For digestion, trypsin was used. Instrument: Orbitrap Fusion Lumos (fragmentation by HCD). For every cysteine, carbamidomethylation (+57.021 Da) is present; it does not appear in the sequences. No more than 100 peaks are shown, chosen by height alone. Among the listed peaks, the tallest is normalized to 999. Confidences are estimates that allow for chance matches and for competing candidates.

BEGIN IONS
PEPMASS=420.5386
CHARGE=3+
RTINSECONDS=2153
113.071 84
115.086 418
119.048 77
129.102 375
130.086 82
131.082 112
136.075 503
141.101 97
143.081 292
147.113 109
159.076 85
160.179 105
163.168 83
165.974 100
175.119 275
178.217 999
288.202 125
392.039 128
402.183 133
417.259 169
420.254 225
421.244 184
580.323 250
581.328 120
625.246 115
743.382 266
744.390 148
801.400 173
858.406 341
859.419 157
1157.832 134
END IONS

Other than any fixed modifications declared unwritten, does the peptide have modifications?
Yes, as follows: a diglycine remnant of ubiquitin on K9.

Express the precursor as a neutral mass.
It comes to 1258.594 Da, via (m/z − 1.00728) × 3.

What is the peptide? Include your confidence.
{"AAASTDYYK[+114.0429]R": "firm"}

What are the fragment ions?
a2	115.086
internal AS-28	131.082
Y immonium	136.075
b2	143.081
internal AS	159.076
y1	175.119
y2	417.259
y3	580.323
y3 iso1	581.328
y4	743.382
y4 iso1	744.390
y5	858.406

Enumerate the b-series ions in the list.
b2.

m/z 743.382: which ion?
Ion: y4. m/z: 743.382. Corresponds to the last 4 residues (YYKR), charge 1+.

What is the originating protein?
Pyruvate dehydrogenase E1 component subunit alpha, somatic form, mitochondrial (PDHA1, P08559), residues 236 to 245.